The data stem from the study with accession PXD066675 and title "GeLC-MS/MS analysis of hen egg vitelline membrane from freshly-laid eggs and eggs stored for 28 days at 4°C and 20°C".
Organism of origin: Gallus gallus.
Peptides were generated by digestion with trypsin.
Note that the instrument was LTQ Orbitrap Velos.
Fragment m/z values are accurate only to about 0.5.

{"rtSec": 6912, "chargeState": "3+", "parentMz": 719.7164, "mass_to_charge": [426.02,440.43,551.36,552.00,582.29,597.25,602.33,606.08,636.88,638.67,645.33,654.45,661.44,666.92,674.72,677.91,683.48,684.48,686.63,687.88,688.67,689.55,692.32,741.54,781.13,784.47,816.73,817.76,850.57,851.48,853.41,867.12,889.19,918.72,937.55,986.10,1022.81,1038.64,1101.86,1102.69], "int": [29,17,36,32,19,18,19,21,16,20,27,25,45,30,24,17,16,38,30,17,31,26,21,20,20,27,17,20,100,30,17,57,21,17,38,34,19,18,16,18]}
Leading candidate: SVVTAGSIASFVTSPVGFQFR
Confidence: high, 90%
Other contenders: none close
Modified residues: none | Intensity explained: 40% | Bonds covered: 9 of 20 | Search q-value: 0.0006 | Observed mass: 2156.127 Da
Ion assignments: 426.02 (y7++); 440.43 (b5-H2O); 551.36 (b12-H2O++); 597.25 (y4); 602.33 (b7); 654.45 (y5); 686.63 (y12++); 781.13 (b17++); 850.57 (y7); 851.48 (y7 13C); 918.72 (b19++); 937.55 (y8); 986.10 (y19++); 1038.64 (y9)